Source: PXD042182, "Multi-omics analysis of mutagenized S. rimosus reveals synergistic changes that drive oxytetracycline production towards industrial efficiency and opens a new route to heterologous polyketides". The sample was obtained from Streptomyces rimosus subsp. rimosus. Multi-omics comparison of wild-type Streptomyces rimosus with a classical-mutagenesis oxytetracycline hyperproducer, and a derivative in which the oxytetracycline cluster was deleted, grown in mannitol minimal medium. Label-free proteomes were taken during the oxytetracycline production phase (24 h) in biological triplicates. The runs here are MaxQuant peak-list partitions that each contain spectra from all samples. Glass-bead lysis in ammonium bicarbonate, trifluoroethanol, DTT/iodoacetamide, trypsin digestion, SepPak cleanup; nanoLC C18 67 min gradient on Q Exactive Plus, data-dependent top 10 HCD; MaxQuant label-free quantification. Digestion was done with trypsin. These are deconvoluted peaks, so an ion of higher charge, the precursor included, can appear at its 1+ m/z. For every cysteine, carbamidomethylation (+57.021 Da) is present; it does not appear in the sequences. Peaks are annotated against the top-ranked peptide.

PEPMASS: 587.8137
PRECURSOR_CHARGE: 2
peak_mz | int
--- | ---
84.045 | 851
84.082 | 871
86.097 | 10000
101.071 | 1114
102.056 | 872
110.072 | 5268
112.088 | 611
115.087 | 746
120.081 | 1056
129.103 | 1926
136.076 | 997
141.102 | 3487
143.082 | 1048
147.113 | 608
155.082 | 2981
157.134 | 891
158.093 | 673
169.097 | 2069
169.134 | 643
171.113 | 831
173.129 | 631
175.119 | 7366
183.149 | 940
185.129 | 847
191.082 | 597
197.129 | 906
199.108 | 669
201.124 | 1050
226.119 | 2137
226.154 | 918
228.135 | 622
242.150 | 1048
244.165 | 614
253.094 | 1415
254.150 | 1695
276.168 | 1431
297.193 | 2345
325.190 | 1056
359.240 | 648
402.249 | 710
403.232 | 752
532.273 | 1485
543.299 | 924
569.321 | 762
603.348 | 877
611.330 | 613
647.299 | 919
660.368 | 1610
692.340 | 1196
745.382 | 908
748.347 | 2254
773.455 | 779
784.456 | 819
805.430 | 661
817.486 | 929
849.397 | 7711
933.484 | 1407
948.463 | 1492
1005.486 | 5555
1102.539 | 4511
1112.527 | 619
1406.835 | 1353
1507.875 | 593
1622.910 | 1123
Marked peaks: y1 +R = 175.119, y2 +T = 276.168, y6 = 692.340, y7 +I = 805.430, y9 +GA = 933.484, b3 +GAI = 242.150, y1-NH3 = 158.093, a2 = 101.071, imm L/I = 86.097, imm R-NH3 = 112.088
Shortlist:
#1 GAIGAIVMADTR [0.90]
Calculated mass: 1173.6176 Da; Mass error: -4.0 ppm; Bonds covered: 5 of 11; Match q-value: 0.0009; Protein match: ATP-binding protein (SRIMR7_12845, A0ABY3YYA8); Residues: 130-141; Species: Streptomyces rimosus; Order not fixed by the main ion series: G1-I3, G4-A5, V7-D10